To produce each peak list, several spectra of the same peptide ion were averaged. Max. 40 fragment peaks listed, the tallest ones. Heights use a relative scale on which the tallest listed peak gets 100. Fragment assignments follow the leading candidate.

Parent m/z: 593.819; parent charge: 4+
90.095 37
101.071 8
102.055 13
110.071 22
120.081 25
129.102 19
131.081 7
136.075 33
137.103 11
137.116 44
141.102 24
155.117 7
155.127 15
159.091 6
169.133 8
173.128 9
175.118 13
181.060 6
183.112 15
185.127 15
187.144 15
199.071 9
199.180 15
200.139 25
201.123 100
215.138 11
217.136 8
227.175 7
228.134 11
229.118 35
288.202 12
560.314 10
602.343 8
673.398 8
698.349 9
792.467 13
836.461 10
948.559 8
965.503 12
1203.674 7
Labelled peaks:
y1 +K[Label:13C(6)15N(2)]	155.127
b2 +DL	229.118
y1-18	137.116
a2	201.123
immonium E	102.055
Proposed sequence: DLVESAPAALKEGVSK[Label:13C(6)15N(2)]DDAEALK[Label:13C(6)15N(2)]
Confidence: 0.60

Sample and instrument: Taxon: Escherichia coli. Ion dissociation was performed by HCD.